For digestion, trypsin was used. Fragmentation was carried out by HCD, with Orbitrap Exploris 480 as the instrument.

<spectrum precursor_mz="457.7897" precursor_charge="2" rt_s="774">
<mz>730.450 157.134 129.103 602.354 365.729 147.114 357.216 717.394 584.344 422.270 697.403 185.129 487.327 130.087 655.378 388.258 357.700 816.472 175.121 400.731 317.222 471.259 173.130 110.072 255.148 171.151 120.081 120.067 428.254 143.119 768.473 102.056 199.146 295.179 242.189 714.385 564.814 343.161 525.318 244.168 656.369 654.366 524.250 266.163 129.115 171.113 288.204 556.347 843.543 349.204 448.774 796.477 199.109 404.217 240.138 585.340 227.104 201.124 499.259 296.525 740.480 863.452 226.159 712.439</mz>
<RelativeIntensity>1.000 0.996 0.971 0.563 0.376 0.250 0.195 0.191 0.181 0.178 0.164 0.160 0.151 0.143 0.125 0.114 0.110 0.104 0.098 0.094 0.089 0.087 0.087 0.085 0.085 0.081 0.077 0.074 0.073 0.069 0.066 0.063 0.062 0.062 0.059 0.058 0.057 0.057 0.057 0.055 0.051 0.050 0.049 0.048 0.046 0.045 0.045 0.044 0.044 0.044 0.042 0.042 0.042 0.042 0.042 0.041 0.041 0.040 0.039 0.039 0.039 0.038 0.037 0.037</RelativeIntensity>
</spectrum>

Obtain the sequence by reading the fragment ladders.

For the precursor at m/z 457.7897 in charge state 2+, the neutral mass is 913.565 Da.

The y series goes from the C-terminus, and its starting value is water plus a proton (19.018):
y1 147.114: +128.096 = K
y3 317.222: +170.108 = a gap (could be A + V, or G + L/I, in either order)
y4 388.258: +71.036 = A
y5 487.327: +99.069 = V
y6 602.354: +115.027 = D
y7 730.450: +128.096 = K
y8 843.543: +113.093 = L/I
Beyond the last y ion, up to the whole peptide (MH+): 71.03 = A

b ladder from the N-terminus, baseline proton = 1.007:
b2 185.129: +184.122 = a gap (could be A + L/I, in either order)
b4 428.254: +243.125 = a gap (could be D + K, or R + S, in either order)
b(n) 655.378: +227.124 = a gap (could be A + R, or L/I + N, or Q + V, in either order)
b(n) 768.473: +113.095 = L/I
From the final b ion to the whole peptide (MH+ minus water): 128.09 = K

Between the cleavages of b 655.378 and y 317.222, by the precursor mass: 57.02 = G

The matching peptide is AIKDVAGIK; 913.560 Da is its calculated mass. These steps cannot tell L from I.

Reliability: 0.99
Matched peaks: 129.103 is y(1)-18, 130.087 is y(1)-17, 143.119 is int. VA-28, 147.114 is y(1), 157.134 is a(2), 171.113 is int. VA, 185.129 is b(2), 242.189 is y(2)-18, 244.168 is y(5)^2+, 317.222 is y(3), 343.161 is int. DVAG, 357.216 is y(7)-17^2+, 365.729 is y(7)^2+, 388.258 is y(4), 422.270 is y(8)^2+, 428.254 is b(4), 487.327 is y(5), 584.344 is y(6)-18, 585.340 is y(6)-17, 602.354 is y(6), 655.378 is b(7), 712.439 is y(7)-18, 730.450 is y(7), 768.473 is b(8), 843.543 is y(8)